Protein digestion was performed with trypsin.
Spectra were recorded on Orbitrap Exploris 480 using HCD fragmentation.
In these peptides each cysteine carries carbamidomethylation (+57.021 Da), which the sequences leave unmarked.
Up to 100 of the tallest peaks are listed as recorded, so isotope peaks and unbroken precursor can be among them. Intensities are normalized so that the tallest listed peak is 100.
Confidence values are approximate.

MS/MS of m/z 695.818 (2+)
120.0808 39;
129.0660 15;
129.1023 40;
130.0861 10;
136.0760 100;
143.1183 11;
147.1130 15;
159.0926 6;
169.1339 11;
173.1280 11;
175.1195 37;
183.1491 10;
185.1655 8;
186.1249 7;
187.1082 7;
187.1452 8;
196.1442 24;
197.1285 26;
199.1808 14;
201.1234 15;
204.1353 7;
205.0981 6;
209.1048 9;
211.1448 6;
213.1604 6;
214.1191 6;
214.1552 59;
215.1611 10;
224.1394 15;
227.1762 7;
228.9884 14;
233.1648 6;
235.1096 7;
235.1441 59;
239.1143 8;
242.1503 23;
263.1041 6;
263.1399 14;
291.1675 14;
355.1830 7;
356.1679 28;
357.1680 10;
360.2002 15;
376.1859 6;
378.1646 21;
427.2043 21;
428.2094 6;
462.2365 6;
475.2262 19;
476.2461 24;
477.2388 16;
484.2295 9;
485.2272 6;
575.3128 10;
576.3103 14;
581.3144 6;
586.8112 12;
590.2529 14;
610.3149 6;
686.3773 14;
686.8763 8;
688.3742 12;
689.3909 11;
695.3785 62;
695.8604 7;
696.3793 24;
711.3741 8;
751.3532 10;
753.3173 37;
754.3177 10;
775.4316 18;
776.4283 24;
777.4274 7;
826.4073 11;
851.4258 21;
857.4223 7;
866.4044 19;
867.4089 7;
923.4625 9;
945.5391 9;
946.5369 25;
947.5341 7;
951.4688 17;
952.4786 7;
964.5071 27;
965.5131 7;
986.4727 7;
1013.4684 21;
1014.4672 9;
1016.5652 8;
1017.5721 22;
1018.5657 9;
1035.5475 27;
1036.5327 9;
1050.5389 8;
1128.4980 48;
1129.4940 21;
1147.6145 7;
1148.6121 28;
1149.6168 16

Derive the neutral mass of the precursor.
Computed: 1389.621 Da. Method: (m/z − 1.00728) × 2.

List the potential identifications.
YVDFLYN[Deamidated]DNAR - 99%

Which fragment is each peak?
mz,ion
136.0760,immonium Y
235.1441,a2+
1128.4980,y9+
120.0808,immonium F
753.3173,y6+
175.1195,y1+
1013.4684,y8+
378.1646,b3+
1129.4940,y9+ isotope
866.4044,y7+
475.2262,y4+
360.2002,y3+
263.1399,b2+
590.2529,y5+
754.3177,y6+ isotope
1014.4672,y8+ isotope
867.4089,y7+ isotope
376.1859,int(DFL)

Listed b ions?
b2 and b3.

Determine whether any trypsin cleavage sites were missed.
Zero.